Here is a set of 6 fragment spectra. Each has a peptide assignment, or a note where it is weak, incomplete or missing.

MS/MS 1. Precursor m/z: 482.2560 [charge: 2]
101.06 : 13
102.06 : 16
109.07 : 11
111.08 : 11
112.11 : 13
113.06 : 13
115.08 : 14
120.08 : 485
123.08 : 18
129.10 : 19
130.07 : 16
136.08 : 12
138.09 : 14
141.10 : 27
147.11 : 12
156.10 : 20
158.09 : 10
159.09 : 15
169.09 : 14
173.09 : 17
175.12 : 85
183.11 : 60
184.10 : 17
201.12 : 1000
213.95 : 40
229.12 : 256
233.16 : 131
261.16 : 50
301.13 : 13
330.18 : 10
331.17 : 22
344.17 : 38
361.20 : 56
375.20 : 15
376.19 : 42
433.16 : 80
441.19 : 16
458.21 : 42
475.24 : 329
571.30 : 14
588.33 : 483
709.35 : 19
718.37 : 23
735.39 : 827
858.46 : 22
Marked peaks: 175.12 y(1) | 361.20 y(2) | 475.24 y(3) | 588.33 y(4) | 735.39 y(5) | 229.12 b(2) | 376.19 b(3) | 158.09 y(1)-17 | 344.17 y(2)-17 | 458.21 y(3)-17 | 571.30 y(4)-17 | 718.37 y(5)-17 | 201.12 a(2) | 233.16 internal LF-28 | 261.16 internal LF | 301.13 internal NW | 375.20 internal FLN | 120.08 imm(F) | 159.09 imm(W)
First choice: DLFLNWR [0.80]

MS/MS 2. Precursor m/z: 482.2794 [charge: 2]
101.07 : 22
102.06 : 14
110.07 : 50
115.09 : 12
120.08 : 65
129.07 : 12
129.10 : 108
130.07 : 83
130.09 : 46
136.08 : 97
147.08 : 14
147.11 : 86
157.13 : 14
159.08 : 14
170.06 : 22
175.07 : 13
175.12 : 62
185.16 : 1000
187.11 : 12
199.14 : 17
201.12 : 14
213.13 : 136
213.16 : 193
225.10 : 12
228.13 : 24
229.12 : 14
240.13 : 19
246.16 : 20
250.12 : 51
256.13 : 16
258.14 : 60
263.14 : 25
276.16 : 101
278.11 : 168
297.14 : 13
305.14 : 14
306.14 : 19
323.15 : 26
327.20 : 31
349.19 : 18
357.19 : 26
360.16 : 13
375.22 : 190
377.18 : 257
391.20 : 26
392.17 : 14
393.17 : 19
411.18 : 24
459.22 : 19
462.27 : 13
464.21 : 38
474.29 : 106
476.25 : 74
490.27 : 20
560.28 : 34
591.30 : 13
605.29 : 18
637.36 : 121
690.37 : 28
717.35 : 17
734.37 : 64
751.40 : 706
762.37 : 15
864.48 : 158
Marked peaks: 147.11 y(1) | 276.16 y(2) | 375.22 y(3) | 474.29 y(4) | 637.36 y(5) | 751.40 y(6) | 864.48 y(7) | 213.16 b(2) | 327.20 b(3) | 490.27 b(4) | 129.10 y(1)-18 | 130.09 y(1)-17 | 258.14 y(2)-18 | 734.37 y(6)-17 | 185.16 a(2) | 462.27 a(4) | 199.14 internal VV | 201.12 internal VE-28 | 228.13 internal IN | 229.12 internal VE | 250.12 internal NY-28 | 263.14 internal YV | 278.11 internal NY | 377.18 internal NYV | 391.20 internal INY | 476.25 internal NYVV | 102.06 imm(E) | 136.08 imm(Y)
First choice: VINYVVEK [0.98]
Chemical formula: C45H74N10O13 | Precursor mass error: +0.6 ppm | Cleavages seen: 7 of 7 | Residues whose order the peaks leave open: none

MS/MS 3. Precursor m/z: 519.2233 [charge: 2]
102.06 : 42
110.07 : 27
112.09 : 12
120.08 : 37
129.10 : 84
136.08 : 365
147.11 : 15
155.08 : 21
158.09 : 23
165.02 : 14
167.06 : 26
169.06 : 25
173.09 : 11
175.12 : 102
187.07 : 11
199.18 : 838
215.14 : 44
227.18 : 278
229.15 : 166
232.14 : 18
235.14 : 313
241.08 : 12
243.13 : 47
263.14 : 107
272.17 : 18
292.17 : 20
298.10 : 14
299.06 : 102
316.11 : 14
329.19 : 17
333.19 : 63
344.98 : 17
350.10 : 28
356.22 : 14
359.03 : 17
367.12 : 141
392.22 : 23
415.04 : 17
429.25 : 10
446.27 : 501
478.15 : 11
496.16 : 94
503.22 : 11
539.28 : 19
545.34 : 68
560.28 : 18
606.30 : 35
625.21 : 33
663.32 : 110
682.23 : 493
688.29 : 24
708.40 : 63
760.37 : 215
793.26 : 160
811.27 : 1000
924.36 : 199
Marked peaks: no assignments
First choice: no peptide assigned

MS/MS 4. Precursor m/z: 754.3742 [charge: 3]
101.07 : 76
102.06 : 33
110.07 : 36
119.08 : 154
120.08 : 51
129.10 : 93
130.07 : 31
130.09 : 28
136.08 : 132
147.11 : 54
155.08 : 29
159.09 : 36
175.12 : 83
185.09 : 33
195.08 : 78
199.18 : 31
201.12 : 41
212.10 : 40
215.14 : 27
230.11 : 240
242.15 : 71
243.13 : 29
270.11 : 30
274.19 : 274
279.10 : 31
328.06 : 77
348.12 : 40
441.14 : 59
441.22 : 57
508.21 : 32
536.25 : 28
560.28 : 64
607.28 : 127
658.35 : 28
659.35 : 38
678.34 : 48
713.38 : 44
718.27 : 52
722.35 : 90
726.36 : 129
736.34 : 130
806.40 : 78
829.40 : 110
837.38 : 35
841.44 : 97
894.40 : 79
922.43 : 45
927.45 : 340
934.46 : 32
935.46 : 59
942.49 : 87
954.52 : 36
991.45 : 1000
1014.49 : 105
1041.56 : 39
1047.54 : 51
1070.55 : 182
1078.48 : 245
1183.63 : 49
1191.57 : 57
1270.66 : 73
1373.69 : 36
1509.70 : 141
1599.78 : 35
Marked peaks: 175.12 y(1) | 274.19 y(2) | 536.25 y(4) | 722.35 y(6) | 837.38 y(7) | 894.40 y(8) | 991.45 y(9) | 1078.48 y(10) | 1191.57 y(11) | 230.11 b(2) | 829.40 b(8) | 942.49 b(9) | 1070.55 b(10) | 1183.63 b(11) | 1270.66 b(12) | 658.35 y(6)-64 | 927.45 y(9)-64 | 1014.49 y(10)-64 | 212.10 b(2)-18 | 270.11 b(3)-17 | 155.08 internal PG | 185.09 internal SP | 201.12 internal LS | 215.14 internal LE-28 | 242.15 internal LQ | 243.13 internal LE | 101.07 imm(Q) | 102.06 imm(E)
First choice: TQGGDKLELQLSPGDSVM[+15.9949]DVR [0.99]
Chemical formula: C93H157N27O36S | Precursor mass error: +0.1 ppm | Cleavages seen: 12 of 20 | Residues whose order the peaks leave open: T1-Q2, G3-E8, S16-V17, M18-D19

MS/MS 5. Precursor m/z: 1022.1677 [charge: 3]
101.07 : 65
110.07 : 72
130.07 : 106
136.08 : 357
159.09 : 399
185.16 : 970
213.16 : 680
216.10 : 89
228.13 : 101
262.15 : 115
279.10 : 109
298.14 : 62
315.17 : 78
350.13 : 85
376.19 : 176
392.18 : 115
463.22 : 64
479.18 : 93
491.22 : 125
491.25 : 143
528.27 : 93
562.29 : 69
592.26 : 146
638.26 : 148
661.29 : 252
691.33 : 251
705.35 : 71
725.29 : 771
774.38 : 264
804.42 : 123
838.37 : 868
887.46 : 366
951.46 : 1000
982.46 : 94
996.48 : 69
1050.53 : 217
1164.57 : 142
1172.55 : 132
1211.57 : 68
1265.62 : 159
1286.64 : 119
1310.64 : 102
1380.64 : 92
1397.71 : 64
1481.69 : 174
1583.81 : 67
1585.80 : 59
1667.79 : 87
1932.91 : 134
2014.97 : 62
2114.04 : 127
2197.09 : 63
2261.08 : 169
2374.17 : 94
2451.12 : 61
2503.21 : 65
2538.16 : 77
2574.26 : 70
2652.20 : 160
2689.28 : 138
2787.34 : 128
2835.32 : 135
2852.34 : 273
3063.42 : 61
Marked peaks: 262.15 y(2) | 376.19 y(3) | 491.22 y(4) | 638.26 y(5) | 725.29 y(6) | 838.37 y(7) | 951.46 y(8) | 1050.53 y(9) | 1164.57 y(10) | 1265.62 y(11) | 1380.64 y(12) | 1481.69 y(13) | 1667.79 y(15) | 1932.91 y(17) | 2261.08 y(20) | 2374.17 y(21) | 2503.21 y(22) | 2852.34 y(25) | 213.16 b(2) | 491.25 b(4) | 562.29 b(5) | 691.33 b(6) | 804.42 b(7) | 1397.71 b(12) | 1583.81 b(14) | 2014.97 b(18) | 2114.04 b(19) | 2574.26 b(23) | 661.29 y(6)-64 | 774.38 y(7)-64 | 887.46 y(8)-64 | 2197.09 y(20)-64 | 2835.32 y(25)-17 | 185.16 a(2) | 216.10 internal SQ | 279.10 internal YD | 315.17 internal QSV | 350.13 internal YDA | 392.18 internal LYD | 463.22 internal LYDA | 479.18 internal YDAE | 101.07 imm(Q) | 110.07 imm(H) | 136.08 imm(Y)
First choice: VLYDAEISQIHQSVTDTNVILSM[+15.9949]DNSR [0.99]
Chemical formula: C129H210N36O48S | Precursor mass error: -0.2 ppm | Cleavages seen: 19 of 26 | Protein: Keratin, type II cytoskeletal 2 epidermal (KRT2, P35908) | Residues whose order the peaks leave open: V1-L2, Y3-D4, S8-I10, H11-Q12, S13-V14, S26-R27

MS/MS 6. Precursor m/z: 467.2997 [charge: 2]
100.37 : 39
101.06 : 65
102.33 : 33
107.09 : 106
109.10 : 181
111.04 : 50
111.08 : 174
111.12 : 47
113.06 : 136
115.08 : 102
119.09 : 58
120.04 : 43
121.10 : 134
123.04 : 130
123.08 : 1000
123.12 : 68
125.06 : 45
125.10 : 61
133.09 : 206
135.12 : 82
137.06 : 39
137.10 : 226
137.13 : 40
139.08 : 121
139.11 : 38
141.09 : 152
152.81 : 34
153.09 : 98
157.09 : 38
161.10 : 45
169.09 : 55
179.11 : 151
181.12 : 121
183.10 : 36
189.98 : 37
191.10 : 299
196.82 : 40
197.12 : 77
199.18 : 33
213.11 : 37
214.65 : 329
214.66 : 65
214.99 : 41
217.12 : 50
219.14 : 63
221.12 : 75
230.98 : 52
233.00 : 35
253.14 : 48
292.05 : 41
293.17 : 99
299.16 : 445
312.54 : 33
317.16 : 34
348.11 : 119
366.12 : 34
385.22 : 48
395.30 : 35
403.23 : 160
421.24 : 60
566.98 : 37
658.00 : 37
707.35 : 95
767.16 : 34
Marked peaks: no assignments
First choice: unassigned

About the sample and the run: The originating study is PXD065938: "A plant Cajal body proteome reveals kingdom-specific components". Species sampled: Nicotiana benthamiana. Digestion was done with trypsin. The software merged each recognised isotope cluster into one peak at charge 1.